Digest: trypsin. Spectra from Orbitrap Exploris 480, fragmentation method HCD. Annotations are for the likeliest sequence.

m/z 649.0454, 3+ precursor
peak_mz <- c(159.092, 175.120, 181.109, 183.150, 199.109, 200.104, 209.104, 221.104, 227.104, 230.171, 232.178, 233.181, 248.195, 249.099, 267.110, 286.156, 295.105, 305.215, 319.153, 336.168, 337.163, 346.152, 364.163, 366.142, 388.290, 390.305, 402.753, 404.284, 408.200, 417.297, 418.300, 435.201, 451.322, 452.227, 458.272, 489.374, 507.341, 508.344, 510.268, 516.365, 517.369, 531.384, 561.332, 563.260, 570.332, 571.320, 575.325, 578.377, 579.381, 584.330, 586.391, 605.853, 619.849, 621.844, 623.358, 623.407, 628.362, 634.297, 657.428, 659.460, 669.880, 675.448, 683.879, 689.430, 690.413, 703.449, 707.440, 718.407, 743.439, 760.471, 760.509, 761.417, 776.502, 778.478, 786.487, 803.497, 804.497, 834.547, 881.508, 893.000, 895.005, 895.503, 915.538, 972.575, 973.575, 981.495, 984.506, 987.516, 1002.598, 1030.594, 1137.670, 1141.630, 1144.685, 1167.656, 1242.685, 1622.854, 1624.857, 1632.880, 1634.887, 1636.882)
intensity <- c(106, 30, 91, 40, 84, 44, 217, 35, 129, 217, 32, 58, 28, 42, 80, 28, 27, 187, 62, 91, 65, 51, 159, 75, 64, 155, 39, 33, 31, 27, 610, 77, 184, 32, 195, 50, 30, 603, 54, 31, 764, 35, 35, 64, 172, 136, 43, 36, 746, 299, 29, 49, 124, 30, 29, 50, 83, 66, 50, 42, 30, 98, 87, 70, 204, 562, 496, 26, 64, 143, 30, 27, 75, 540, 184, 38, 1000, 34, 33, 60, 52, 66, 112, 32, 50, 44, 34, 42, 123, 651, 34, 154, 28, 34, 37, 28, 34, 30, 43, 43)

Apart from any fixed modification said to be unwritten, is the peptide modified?
Modified: yes (a TMTpro tag on the N-terminus and a TMTpro tag on K12).

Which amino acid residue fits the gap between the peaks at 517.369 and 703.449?
The residue matching the gap of 186.080 is tryptophan (W), residue mass 186.079.

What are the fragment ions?
mz,ion
451.322,y_1 +K[TMTpro]
508.344,y_2 +G
579.381,y_3 +A
707.440,y_4 +Q
778.478,y_5 +A
915.538,y_6 +H
458.272,y_6^2
1141.630,y_8 +PE
571.320,y_8^2
1242.685,y_9 +T
621.844,y_9^2
418.300,b_1 +[TMTpro]-L
517.369,b_2 +V
703.449,b_3 +W
804.497,b_4 +T
1030.594,b_6 +PE
1167.656,b_7 +H
584.330,b_7^2
619.849,b_8^2 +A
683.879,b_9^2 +Q
689.430,y_4-18
690.413,y_4-17
786.487,b_4-18
575.325,b_7-18^2
390.305,a_1
489.374,a_2
675.448,a_3
776.502,a_4
1002.598,a_6
181.109,internal-HA-28
199.109,internal-TP
200.104,internal-AQ
209.104,internal-HA
227.104,internal-PE
249.099,internal-EH-18
267.110,internal-EH
286.156,internal-VW
337.163,internal-HAQ
346.152,internal-PEH-18
364.163,internal-PEH
408.200,internal-HAQA
435.201,internal-PEHA
563.260,internal-PEHAQ
634.297,internal-PEHAQA
159.092,W immonium
305.215,cleaved tag

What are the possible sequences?
- [TMTpro]-LVWTPEHAQAGK[TMTpro]: 99%